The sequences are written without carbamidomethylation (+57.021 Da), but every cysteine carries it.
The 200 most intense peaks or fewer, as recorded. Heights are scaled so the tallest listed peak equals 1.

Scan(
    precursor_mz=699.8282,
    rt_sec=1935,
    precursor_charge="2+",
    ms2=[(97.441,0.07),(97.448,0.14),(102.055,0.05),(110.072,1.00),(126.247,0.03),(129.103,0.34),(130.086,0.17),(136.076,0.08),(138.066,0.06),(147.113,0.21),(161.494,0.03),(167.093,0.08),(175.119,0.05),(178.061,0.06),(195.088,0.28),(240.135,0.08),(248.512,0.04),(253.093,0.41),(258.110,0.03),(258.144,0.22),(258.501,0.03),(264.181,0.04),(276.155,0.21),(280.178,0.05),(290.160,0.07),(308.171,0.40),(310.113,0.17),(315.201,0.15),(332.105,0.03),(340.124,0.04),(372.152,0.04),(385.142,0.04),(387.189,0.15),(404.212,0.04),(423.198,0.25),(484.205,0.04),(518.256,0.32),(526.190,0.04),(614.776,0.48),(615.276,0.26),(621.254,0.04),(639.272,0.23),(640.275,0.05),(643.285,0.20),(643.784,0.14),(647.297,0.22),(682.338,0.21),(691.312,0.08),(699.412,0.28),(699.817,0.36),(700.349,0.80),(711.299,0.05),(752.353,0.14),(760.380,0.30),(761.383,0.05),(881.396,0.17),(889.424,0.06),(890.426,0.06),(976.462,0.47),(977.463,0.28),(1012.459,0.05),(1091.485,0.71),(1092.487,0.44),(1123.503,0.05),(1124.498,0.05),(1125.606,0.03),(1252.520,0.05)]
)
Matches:
- IGHDSELENQEK, 99%
Modified residues: none
Molecular formula: C57H91N17O24
Precursor mass error: -0.3 ppm
Matched intensity: 76%
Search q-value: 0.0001
Source protein: Cytoplasmic dynein 1 intermediate chain 1 (Dync1i1, O88485)
Organism: Mus musculus
Precursor neutral mass: 1397.642 Da
Order not shown by the fragments: none
Fragment matches: 110.072 -> immonium H, 1091.485 -> y9, 614.776 -> y10(2+), 976.462 -> y8, 1092.487 -> y9 M+1, 253.093 -> internal-HD, 308.171 -> b3, 129.103 -> y1-18, 518.256 -> y4, 760.380 -> y6, 195.088 -> internal-GH, 977.463 -> y8 M+1, 615.276 -> y10(2+) M+1, 423.198 -> b4, 639.272 -> b6, 647.297 -> y5, 258.144 -> y2-18, 276.155 -> y2, 147.113 -> y1, 643.285 -> y11(2+), 881.396 -> b8, 310.113 -> internal-GHD, 130.086 -> y1-17, 387.189 -> y3-17, 752.353 -> b7, 643.784 -> y11(2+) M+1, 691.312 -> precursor-17(2+), 167.093 -> internal-GH-28, 290.160 -> b3-18, 890.426 -> y7 M+1, 889.424 -> y7, 1123.503 -> b10, 1124.498 -> b10 M+1, 640.275 -> b6 M+1, 102.055 -> immonium E, 280.178 -> a3, 761.383 -> y6 M+1, 621.254 -> b6-18, 404.212 -> y3, 340.124 -> internal-HDS, 372.152 -> internal-ENQ, 332.105 -> internal-DSE, 258.110 -> internal-QE

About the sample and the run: The specimen is from Mus musculus. The sample: material: whole brain lysate immunoprecipitate; treatment: anti-Gαo IP, GDP; dose: 100 µM nucleotide; extract: gel plug in-gel tryptic digest. The digest was prepared with trypsin. Instrument = Q Exactive Plus; fragmentation = HCD.